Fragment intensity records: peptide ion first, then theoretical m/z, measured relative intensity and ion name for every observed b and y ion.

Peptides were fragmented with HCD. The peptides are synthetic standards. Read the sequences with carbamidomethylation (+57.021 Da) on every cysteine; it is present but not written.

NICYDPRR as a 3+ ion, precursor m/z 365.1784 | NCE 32
175.12 16 y1
214.64 100 y3++
228.13 2 b2
353.69 2 y5++
428.27 6 y3
433.70 9 y6++

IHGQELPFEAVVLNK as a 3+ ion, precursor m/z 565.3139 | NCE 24
147.11 4 y1
251.15 4 b2
261.16 6 y2
283.14 6 b5++
286.69 2 y5++
339.68 13 b6++
374.24 12 y3
386.73 2 y7++
388.21 28 b7++
436.23 3 b4
461.74 6 b8++
473.31 23 y4
508.79 100 y9++
526.26 18 b9++
561.78 18 b10++
565.27 53 b5
565.33 27 y10++
572.38 21 y5
611.32 7 b11++
643.41 33 y6
660.85 2 b12++
678.36 88 b6
772.46 31 y7
775.41 1 b7
919.52 19 y8
922.48 12 b8
1016.58 33 y9
1051.52 4 b9
1122.56 7 b10

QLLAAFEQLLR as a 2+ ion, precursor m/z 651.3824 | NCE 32
175.12 13 y1
242.15 37 b2
288.20 8 y2
355.23 27 b3
401.29 6 y3
403.23 4 y6++
426.27 4 b4
497.31 1 b5
529.35 21 y4
658.39 31 y5
773.42 2 b7
805.46 70 y6
876.49 87 y7
947.53 100 y8
1060.61 93 y9
1173.70 5 y10

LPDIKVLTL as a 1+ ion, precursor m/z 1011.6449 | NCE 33
211.14 6 b2
233.15 2 y2
326.17 67 b3
439.26 46 b4
567.35 49 b5
573.40 15 y5
666.42 100 b6
686.48 8 y6
779.50 57 b7
880.55 22 b8
898.56 4 y8

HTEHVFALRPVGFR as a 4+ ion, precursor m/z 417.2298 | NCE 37
175.12 32 y1
239.11 66 b2
253.11 19 b4++
288.17 4 y5++
302.65 2 b5++
366.22 3 y6++
368.16 27 b3
376.18 2 b6++
379.21 13 y3
411.70 2 b7++
422.76 10 y7++
433.59 2 y11+++
458.28 45 y8++
505.22 32 b4
531.81 100 y9++
575.33 64 y5
581.35 26 y10++
604.28 3 b5
649.88 3 y11++
714.40 13 y12++

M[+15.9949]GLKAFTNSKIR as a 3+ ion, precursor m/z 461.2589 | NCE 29
175.12 56 y1
205.06 21 b2
208.65 8 y3++
252.17 31 y4++
288.20 52 y2
309.19 35 y5++
318.15 33 b3
332.68 6 b6++
359.71 40 y6++
383.20 15 b7++
416.30 56 y3
433.25 35 y7++
446.24 8 b4
468.77 79 y8++
483.74 2 b9++
503.33 100 y4
517.28 17 b5
532.81 83 y9++
589.36 21 y10++
617.37 75 y5
617.87 35 y11++
664.35 21 b6
718.42 31 y6
765.40 17 b7
865.49 15 y7
879.44 4 b8
936.53 15 y8

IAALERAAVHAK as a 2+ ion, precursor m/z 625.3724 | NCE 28
147.11 22 y1
185.13 14 b2
218.15 44 y2
256.17 9 b3
355.21 30 y3
448.27 4 b9++
454.28 9 y4
516.80 100 b10++
533.31 12 y10++
552.32 87 b11++
568.83 12 y11++
752.45 5 y7
796.47 8 b8
881.50 5 y8
895.54 69 b9
1032.59 50 b10
1065.62 10 y10
1103.63 9 b11

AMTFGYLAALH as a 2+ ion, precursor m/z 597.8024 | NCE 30
156.08 66 y1
203.08 67 b2
269.16 37 y2
304.13 41 b3
340.20 33 y3
411.24 38 y4
446.24 6 y8++
451.20 5 b4
524.32 34 y5
687.38 24 y6
744.40 100 y7
891.47 47 y8
992.52 43 y9

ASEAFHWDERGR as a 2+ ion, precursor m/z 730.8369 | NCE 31
159.08 11 b2
175.12 18 y1
232.14 22 y2
288.12 24 b3
359.16 30 b4
388.24 32 y3
478.23 47 y7++
506.22 9 b5
517.28 90 y4
551.76 29 y8++
587.28 100 y9++
632.31 10 y5
643.28 52 b6
643.78 4 b11++
651.80 17 y10++
818.39 18 y6
829.36 14 b7
944.39 64 b8
955.45 13 y7
1073.43 16 b9
1229.53 7 b10
1286.55 9 b11

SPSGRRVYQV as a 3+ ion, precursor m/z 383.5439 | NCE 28
118.09 13 y1
185.09 9 b2
321.18 3 b6++
370.71 4 b7++
439.25 6 y7++
452.24 14 b8++
482.77 100 y8++
516.27 51 b9++
531.30 89 y9++

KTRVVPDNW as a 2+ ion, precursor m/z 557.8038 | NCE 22
205.10 25 y1
319.14 32 y2
341.22 2 b6++
386.25 3 b3
398.74 5 b7++
434.17 2 y3
455.76 55 b8++
485.32 2 b4
531.22 82 y4
584.39 100 b5
630.29 2 y5
681.44 3 b6
796.47 39 b7
885.46 3 y7
910.51 35 b8
986.51 9 y8

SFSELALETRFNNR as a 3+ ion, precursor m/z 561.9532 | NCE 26
235.11 10 b2
322.14 2 b3
404.21 2 y6++
468.74 2 y7++
525.28 5 y8++
560.80 15 y9++
617.34 17 y10++
681.86 13 y11++
725.38 100 y12++
798.91 1 y13++

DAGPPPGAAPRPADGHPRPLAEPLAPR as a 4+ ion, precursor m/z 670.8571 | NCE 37
175.12 4 y1
187.07 16 b2
244.09 6 b3
272.17 3 y2
341.15 5 b4
343.21 1 y3
438.20 1 b5
553.35 18 y5
565.31 1 y16+++
608.86 7 y11++
649.69 3 y18+++
673.37 2 y19+++
697.05 3 y20+++
705.90 63 y13++
716.06 14 y21+++
748.41 84 y22+++
753.43 2 y7
780.76 100 y23+++
813.11 15 y24+++
832.12 16 y25+++
847.46 7 y16++
963.56 12 y9
1000.02 2 b21++
1084.55 4 b12

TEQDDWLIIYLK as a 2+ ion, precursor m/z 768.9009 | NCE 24
147.11 29 y1
231.10 64 b2
260.20 21 y2
423.26 75 y3
536.34 63 y4
649.43 27 y5
653.86 53 y10++
762.51 40 y6
775.29 18 b6
948.59 24 y7
1001.46 31 b8
1063.62 34 y8
1178.65 44 y9
1306.70 100 y10